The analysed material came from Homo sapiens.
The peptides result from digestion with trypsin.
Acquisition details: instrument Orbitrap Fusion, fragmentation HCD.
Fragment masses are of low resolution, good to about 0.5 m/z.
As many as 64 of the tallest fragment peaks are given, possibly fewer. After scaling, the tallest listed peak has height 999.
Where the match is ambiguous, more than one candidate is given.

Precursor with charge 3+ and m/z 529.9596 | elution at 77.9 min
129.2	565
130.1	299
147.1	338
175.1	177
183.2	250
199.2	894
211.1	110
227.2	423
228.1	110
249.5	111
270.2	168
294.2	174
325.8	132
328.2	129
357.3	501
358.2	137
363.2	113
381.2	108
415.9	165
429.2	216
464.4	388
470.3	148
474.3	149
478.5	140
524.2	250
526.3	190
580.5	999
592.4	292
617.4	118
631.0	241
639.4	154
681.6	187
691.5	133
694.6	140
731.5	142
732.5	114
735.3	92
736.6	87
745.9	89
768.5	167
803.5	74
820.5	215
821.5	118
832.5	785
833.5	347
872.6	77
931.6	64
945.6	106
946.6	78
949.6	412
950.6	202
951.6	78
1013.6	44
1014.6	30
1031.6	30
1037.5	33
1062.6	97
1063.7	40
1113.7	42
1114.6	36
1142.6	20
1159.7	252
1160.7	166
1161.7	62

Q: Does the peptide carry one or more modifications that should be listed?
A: No.

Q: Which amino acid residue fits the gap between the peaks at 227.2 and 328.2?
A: The gap comes to 101.0. The residue that fits is threonine (T), residue mass 101.0.

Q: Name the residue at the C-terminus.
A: K (lysine).

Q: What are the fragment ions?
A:
ion	m/z
y1	147.1
y2	294.2
y4	464.4
y5	592.4
y6	691.5
y7	820.5
y8	949.6
y9	1062.6
y10	1159.7
y10²⁺	580.5
y11²⁺	631.0
y12²⁺	681.6
y13²⁺	745.9
b2	227.2
b3	328.2
b4	429.2
b5	526.3
b6	639.4
b7	768.5
y1-H2O	129.2
y7-NH3	803.5
y8-H2O	931.6
y10-NH3	1142.6
a2	199.2
p-H2O³⁺	524.2
y7 isotope	821.5
y8 isotope	950.6
y9 isotope	1063.7
y10 isotope	1160.7

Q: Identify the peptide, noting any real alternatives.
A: PETTPIEEVKGLFK
Match confidence: 99%

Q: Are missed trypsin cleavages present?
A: 1 skipped, after K10.

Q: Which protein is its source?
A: La-related protein 4 (LARP4, Q71RC2), residues 207 to 220.

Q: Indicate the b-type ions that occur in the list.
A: b2, b3, b4, b5, b6 and b7.